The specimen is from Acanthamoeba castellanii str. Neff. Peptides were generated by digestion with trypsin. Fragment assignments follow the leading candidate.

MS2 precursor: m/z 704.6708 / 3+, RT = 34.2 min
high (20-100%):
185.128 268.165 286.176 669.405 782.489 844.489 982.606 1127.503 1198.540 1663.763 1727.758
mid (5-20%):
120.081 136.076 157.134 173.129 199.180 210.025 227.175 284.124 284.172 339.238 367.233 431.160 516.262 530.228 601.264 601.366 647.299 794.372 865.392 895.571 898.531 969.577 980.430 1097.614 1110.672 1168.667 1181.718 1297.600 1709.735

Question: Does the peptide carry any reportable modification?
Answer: Yes, this peptide has oxidation on M8.

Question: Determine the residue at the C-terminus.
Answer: Lysine, symbol K.

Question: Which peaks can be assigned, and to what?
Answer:
y2	284.172
y4	516.262
y5	647.299
y6	794.372
y8	980.430
y9	1127.503
y10	1198.540
y11	1297.600
y15	1727.758
b2	185.128
b3	286.176
y15-CH4SO	1663.763
y15-H2O	1709.735
b3-H2O	268.165
b4-H2O	367.233
a2	157.134
int(PAD)	284.124
int(PADM(ox))	431.160
int(PADM(ox)V)	530.228
int(PADM(ox)VA)	601.264
Imm-F	120.081

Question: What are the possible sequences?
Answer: LATVPADM(ox)VAFDAFMTMHK - 99%

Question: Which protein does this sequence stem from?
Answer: CBS domain containing protein (ACA1_077280, L8GM13), residues 191 to 209.

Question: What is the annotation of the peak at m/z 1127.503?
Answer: The signal at m/z 1127.503 is annotated y9: the last 9 residues (FDAFMTMHK), charge 1+.

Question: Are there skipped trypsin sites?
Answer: Count: 0.

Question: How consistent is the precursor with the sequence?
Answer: The expected m/z is 704.6703, making the error +0.7 ppm.